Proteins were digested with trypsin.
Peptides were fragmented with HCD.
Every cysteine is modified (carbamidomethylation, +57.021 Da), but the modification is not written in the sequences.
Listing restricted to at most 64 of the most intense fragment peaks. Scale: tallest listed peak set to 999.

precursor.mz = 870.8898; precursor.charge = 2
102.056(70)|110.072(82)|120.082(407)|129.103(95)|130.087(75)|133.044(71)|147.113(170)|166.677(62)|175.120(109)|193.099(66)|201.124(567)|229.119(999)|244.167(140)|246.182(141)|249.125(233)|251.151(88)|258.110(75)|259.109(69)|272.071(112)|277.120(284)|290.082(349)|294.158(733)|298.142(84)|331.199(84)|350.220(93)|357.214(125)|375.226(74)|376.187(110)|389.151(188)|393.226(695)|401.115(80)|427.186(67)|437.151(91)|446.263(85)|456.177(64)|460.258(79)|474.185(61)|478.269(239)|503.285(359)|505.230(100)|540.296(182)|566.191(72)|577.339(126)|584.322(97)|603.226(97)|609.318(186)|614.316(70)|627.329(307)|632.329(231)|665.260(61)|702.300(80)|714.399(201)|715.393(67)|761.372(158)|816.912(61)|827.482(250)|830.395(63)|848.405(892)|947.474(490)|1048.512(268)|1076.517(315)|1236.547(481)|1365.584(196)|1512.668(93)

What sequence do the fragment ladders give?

The precursor m/z of 870.8898 at charge 2+ translates to a neutral mass of 1739.765 Da.

y ladder, read from the C-terminal end, beginning with water plus a proton (19.018):
y1 147.113: +128.095 = K
y2 246.182: +99.069 = V
y3 375.226: +129.044 = a mass that would fit E
y4 446.263: +71.037 = A
y5 503.285: +57.022 = G
y6 632.329: +129.044 = E
y7 761.372: +129.043 = E
y8 848.405: +87.033 = S
y9 947.474: +99.069 = V
y10 1076.517: +129.043 = E
y11 1236.547: +160.030 = C(+57.02)
y12 1365.584: +129.037 = E
y13 1512.668: +147.084 = F
What remains between the final y ion and the whole peptide (MH+)? 228.10 = a gap (could be D + L/I, or E + V, or M + P, or N + N, in either order)

b series, N-terminal residue first, counted from a proton (1.007):
b2 229.119: +228.112 = a gap (could be D + L/I, or E + V, or M + P, in either order)
b3 376.187: +147.068 = F
b4 505.230: +129.043 = E
b5 665.260: +160.030 = C(+57.02)

These singly charged ions give only part of the sequence: [228.112]FECEVSEEGA[129.044]VK.

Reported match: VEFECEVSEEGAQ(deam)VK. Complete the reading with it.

Gap 228.112 -> VE (228.111)
Gap 129.044 -> Q(deam) (129.043)
Whole peptide: calculated 1739.756 Da, measured 1739.765.

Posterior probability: 0.99
Peak annotations:
imm E	102.06
imm F	120.08
y1-H2O	129.10
y1-NH3	130.09
imm C(cam)	133.04
y1	147.11
a2	201.12
b2	229.12
y2	246.18
internal EF-CO	249.13
internal EGA	258.11
internal EF-H2O	259.11
internal EC-H2O	272.07
internal EF	277.12
internal EC	290.08
y3-H2O	357.21
y3	375.23
b3	376.19
internal CEV	389.15
internal FEC	437.15
y4	446.26
y5	503.29
b4	505.23
internal EFEC	566.19
y6-H2O	614.32
y6	632.33
b5	665.26
y7	761.37
y8-H2O	830.40
y8	848.41
y9	947.47
y10	1076.52
y11	1236.55
y12	1365.58
y13	1512.67